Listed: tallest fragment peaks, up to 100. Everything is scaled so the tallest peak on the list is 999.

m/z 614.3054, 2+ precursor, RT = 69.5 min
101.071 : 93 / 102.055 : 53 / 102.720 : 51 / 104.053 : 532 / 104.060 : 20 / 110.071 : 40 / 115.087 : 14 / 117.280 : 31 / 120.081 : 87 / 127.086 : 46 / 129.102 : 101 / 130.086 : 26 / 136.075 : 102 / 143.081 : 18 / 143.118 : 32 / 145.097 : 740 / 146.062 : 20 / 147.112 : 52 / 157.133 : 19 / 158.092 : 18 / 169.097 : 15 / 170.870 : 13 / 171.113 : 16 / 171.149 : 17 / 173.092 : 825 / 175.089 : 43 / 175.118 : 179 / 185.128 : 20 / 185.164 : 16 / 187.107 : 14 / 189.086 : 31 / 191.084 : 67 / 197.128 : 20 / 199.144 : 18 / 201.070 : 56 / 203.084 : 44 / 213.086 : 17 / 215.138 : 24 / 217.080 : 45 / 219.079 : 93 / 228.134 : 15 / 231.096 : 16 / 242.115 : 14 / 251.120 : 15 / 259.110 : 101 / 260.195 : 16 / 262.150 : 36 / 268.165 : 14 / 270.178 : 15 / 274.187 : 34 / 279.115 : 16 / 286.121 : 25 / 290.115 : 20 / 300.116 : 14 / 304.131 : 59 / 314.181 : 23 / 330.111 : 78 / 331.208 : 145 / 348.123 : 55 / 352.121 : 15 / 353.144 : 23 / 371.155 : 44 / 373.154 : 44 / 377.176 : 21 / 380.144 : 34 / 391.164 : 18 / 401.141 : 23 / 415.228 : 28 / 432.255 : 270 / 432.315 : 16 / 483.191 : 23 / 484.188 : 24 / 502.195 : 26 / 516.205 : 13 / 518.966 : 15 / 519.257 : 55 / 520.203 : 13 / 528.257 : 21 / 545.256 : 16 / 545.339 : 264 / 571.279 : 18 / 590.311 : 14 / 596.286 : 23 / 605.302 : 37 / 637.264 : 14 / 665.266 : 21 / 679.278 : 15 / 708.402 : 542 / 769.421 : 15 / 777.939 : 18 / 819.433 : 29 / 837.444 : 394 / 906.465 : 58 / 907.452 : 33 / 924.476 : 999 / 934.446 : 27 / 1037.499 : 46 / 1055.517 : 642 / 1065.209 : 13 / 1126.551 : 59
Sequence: TAMSEYLTGVR
Conf.: 0.99
Formula: C52H86N14O18S
Precursor mass error: -0.2 ppm
Share of listed intensity explained: 82%
Backbone bonds with an ion: 10 of 10
Protein: Fe2OG dioxygenase domain-containing protein (AXG93_1200s1050, A0A176WLI5)
Protein's organism: Marchantia polymorpha
Stretches of unproven order: none
Annotation: y1 at 175.118; y2 at 274.187; y3 at 331.208; y4 at 432.255; y5 at 545.339; y6 at 708.402; y7 at 837.444; y8 at 924.476; y9 at 1055.517; y9²⁺ at 528.257; y10 at 1126.551; b2 at 173.092; b3 at 304.131; b4 at 391.164; b5 at 520.203; y1-NH3 at 158.092; y3-NH3 at 314.181; y4-NH3 at 415.228; y7-H2O at 819.433; y8-H2O at 906.465; y8-NH3 at 907.452; y9-H2O at 1037.499; y9-H2O²⁺ at 519.257; b3-H2O at 286.121; b4-H2O at 373.154; b5-H2O at 502.195; a2 at 145.097; prec-H2O²⁺ at 605.302; int AM-CO at 175.089; int SE-CO at 189.086; int MS-CO at 191.084; int LT-H2O at 197.128; int MS-H2O at 201.070; int AM at 203.084; int LT at 215.138; int SE at 217.080; int MS at 219.079; int AMS at 290.115; int MSE-H2O at 330.111; int MSE at 348.123; int SEY at 380.144; Imm-E at 102.055; Imm-M at 104.053; Imm-Y at 136.075

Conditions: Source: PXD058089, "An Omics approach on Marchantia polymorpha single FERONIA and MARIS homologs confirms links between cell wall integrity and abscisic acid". The sample comes from Marchantia polymorpha. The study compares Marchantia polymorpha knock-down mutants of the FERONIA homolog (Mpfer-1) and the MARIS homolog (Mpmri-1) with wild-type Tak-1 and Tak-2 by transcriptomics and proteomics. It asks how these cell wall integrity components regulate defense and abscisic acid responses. The sample: run type: fraction series; material: thallus with rhizoids; pooled conditions: Tak-1, Tak-2, Mpfer-1, Mpmri-1; extract: strong cation exchange fractionation; fraction: SCX fraction 8. The proteins had been digested by trypsin. Fragmentation: HCD; instrument: Q Exactive Plus.